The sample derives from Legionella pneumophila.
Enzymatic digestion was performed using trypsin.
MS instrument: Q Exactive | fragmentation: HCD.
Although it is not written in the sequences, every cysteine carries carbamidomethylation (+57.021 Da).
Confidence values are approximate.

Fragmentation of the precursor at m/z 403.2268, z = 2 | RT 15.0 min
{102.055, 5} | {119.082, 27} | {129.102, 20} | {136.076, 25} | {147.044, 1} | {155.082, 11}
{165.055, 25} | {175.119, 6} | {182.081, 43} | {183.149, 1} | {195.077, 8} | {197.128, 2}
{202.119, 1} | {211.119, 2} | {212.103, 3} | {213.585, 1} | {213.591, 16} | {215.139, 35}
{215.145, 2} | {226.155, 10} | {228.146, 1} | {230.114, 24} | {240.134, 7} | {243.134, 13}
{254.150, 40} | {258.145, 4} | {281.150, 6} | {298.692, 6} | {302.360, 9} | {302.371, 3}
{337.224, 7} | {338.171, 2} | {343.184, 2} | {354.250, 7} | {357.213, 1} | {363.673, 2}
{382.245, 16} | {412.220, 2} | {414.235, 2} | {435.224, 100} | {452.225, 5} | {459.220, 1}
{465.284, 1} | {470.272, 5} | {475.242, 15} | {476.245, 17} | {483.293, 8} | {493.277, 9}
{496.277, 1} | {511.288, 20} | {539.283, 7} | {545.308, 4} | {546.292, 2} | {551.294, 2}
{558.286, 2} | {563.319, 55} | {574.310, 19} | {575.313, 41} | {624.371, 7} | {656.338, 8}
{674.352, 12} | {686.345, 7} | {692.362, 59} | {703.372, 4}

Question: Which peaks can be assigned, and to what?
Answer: [(182.08, "y_1"), (281.15, "y_2"), (338.17, "y_3"), (435.22, "y_4"), (563.32, "y_5"), (692.36, "y_6"), (243.13, "b_2"), (624.37, "b_6"), (546.29, "y_5-NH3"), (674.35, "y_6-H2O"), (254.15, "b_5-H2O++"), (215.14, "a_2"), (155.08, "int(PG)"), (226.16, "int(KP)"), (240.13, "int(EK-H2O)"), (258.15, "int(EK)"), (382.25, "int(KPGV)"), (412.22, "int(EKPG)"), (102.06, "immonium E"), (136.08, "immonium Y")]

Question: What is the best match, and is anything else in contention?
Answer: IEKPGVY (0.99)

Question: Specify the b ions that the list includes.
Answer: b2 and b6.